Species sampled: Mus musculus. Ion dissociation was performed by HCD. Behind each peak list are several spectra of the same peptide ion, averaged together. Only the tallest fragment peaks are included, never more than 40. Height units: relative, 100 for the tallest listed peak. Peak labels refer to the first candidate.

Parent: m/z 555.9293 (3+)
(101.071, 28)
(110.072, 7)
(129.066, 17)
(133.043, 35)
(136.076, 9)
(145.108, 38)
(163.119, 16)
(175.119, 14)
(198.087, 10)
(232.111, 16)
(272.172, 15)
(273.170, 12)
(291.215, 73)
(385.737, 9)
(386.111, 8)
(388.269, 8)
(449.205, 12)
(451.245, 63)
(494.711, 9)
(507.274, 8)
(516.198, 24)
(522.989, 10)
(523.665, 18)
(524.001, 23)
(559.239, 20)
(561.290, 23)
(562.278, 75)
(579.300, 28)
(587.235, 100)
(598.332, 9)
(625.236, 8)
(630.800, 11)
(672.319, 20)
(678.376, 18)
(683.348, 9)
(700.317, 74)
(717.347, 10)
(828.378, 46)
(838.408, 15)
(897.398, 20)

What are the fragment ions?
y1: 291.215
y2: 451.245
y3: 579.300
y4: 678.376
y5: 838.408
b1: 273.170
b2: 516.198
b3: 587.235
b4: 700.317
b5: 828.378
y3-H2O: 561.290
y3-NH3: 562.278
a3: 559.239
a4: 672.319
Imm-Q: 101.071
Imm-C(cam): 133.043
Imm-Y: 136.076
whole tag: 145.108

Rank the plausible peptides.
[iTRAQ4plex]-QY[Phospho]ALQC[Carbamidomethyl]VQC[Carbamidomethyl]K[iTRAQ4plex]
P(correct): 0.99

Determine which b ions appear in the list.
b1, b2, b3, b4 and b5.

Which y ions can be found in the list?
y1, y2, y3, y4 and y5.

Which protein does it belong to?
Four and a half LIM domains protein 2 (Fhl2, O70433), residues 157 to 166.